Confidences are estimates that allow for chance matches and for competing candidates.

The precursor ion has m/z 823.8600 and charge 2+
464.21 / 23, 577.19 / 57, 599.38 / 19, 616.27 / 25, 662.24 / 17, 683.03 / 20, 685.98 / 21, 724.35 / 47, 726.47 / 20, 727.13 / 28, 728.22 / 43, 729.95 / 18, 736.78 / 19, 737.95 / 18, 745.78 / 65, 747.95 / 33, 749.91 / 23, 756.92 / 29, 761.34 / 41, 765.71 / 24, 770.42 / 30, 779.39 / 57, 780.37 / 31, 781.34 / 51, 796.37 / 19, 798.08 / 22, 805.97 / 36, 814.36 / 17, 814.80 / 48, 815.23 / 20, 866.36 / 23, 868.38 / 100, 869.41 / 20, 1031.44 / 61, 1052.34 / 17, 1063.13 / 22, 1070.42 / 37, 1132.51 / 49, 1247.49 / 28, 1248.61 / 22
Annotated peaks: y4 464.21, y5 +L 577.19, y6 +F 724.35, y7 +G 781.34, y8 +S 868.38, y9 +Y 1031.44, y10 +T 1132.51, y11 +D 1247.49, y13++ +NE 745.78, b6 616.27, b7 +Y 779.39, b8 +S 866.36, b10 +GF 1070.42, b7-H2O 761.34, b10-H2O 1052.34, p-H2O++ 814.80, b7 13C 780.37, y8 13C 869.41, y11 13C 1248.61
Peptide candidates:
  GVNEDTYSGFLDCAR, 99%
Theoretical neutral mass: 1645.7042 Da | Error: +0.7 ppm | Intensity explained: 62% | Bond coverage: 9 of 14 | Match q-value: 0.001 | From protein: Mitochondrial glutamate carrier 1 (Slc25a22, Q9D6M3) | Residues: 259-273 | Neutral mass: 1645.705 Da

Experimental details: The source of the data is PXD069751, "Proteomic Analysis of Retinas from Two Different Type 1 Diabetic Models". Biological source: Mus musculus. The proteins had been digested by trypsin. The instrument in this experiment was Orbitrap Eclipse; ions were fragmented by CID. Fragments were measured at unit resolution, so match them within 0.5 m/z.